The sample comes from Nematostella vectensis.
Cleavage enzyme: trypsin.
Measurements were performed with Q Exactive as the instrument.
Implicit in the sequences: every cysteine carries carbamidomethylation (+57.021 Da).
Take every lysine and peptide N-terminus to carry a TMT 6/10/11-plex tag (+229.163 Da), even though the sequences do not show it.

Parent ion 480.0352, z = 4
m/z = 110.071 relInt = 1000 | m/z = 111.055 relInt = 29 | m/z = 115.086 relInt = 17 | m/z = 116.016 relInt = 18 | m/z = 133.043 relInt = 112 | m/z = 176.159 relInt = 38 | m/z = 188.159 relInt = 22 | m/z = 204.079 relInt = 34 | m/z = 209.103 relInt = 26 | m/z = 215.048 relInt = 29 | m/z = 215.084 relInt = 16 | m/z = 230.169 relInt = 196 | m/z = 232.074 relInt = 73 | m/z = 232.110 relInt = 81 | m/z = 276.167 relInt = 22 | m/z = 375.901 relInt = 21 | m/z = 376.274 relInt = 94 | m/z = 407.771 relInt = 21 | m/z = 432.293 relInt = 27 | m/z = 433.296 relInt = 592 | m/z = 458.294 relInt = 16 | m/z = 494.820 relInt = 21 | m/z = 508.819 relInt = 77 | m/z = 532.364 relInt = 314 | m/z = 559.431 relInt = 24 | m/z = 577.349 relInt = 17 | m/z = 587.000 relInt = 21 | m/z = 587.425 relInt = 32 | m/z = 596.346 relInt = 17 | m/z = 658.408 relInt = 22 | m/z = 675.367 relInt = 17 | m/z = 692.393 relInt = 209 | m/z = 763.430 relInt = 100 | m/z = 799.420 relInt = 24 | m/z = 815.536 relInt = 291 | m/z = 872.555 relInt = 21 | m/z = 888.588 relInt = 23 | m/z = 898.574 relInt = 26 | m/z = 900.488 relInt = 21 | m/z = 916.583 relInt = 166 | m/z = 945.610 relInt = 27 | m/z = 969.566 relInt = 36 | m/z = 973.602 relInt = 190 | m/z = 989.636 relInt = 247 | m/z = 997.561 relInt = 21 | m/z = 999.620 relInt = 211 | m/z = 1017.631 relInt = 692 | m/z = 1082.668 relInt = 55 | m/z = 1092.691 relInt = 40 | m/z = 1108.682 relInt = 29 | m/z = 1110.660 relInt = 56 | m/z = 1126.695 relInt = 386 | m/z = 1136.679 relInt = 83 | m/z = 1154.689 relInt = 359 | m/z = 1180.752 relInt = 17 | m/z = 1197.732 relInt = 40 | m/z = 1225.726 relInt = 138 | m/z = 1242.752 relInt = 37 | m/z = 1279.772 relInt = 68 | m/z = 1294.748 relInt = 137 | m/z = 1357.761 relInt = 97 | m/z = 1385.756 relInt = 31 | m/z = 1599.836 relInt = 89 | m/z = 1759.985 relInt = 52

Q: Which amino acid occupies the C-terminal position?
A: Lysine, symbol K.

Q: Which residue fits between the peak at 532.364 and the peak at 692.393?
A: Gap: 160.029 | Match: cysteine (C) with carbamidomethylation | Residue mass: 160.031

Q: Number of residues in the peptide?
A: 11 amino acid residues.

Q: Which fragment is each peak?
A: y1 = 376.274, y2 = 433.296, y3 = 532.364, y4 = 692.393, y5 = 763.430, y6 = 900.488, b1 = 587.425, b3 = 815.536, b4 = 916.583, b5 = 1017.631, b6 = 1154.689, b7 = 1225.726, b8 = 1385.756, y4-NH3 = 675.367, b4-H2O = 898.574, b5-H2O = 999.620, b6-H2O = 1136.679, a1 = 559.431, a4 = 888.588, a5 = 989.636, a6 = 1126.695, a7 = 1197.732, a8 = 1357.761, int AC-CO = 204.079, int HA = 209.103, int AC = 232.074, imm H = 110.071, imm C(cam) = 133.043, cleaved tag = 230.169

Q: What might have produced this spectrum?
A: KLDTTHACVGK [confident, 99%]

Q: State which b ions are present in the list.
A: b1, b3, b4, b5, b6, b7 and b8.

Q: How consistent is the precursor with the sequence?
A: Error in ppm: -0.3 (calculated m/z 480.0353).

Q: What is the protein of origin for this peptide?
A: Chitin-binding type-2 domain-containing protein (NEMVEDRAFT_v1g214761, A7SN02), residues 301 to 311.

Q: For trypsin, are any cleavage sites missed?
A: 1, located after K1.